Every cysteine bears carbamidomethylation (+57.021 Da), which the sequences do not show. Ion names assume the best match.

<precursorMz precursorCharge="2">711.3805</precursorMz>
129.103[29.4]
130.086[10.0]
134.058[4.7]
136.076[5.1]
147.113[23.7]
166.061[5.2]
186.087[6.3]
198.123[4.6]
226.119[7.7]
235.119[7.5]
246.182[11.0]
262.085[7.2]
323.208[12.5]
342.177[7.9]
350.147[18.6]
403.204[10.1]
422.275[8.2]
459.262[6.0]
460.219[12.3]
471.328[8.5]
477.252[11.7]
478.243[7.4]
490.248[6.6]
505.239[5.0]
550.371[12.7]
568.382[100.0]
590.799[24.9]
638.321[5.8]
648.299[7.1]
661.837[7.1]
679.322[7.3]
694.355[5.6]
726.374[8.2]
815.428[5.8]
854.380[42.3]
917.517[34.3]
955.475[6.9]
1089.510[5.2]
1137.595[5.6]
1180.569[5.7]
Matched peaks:
568.382,y5
854.380,b8
917.517,y8
129.103,a2
147.113,y1
350.147,int PHD
323.208,int PPK
246.182,y2
130.086,y1-NH3
471.328,y4
422.275,int PPKV
342.177,b4
235.119,int PH
661.837,y12++
186.087,int GQ
459.262,y8++
638.321,b12++
1137.595,y10
136.076,imm. Y
505.239,b5
Assignment: VGQGYPHDPPKVK, 0.99
PTMs: none
Precursor mass error: +0.1 ppm
Share of listed intensity explained: 68%
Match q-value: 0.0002
Taxon: Homo sapiens

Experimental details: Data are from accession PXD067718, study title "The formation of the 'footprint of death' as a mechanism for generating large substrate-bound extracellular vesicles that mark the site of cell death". The sample derives from Homo sapiens. Experimental condition: strain: A431; treatment: BH3-mimetic cocktail (ABT-737 plus S63845); dose: 2.5 µM ABT-737, 0.5 µM S63845. Digest: trypsin. Acquisition details: instrument Orbitrap Eclipse, fragmentation HCD.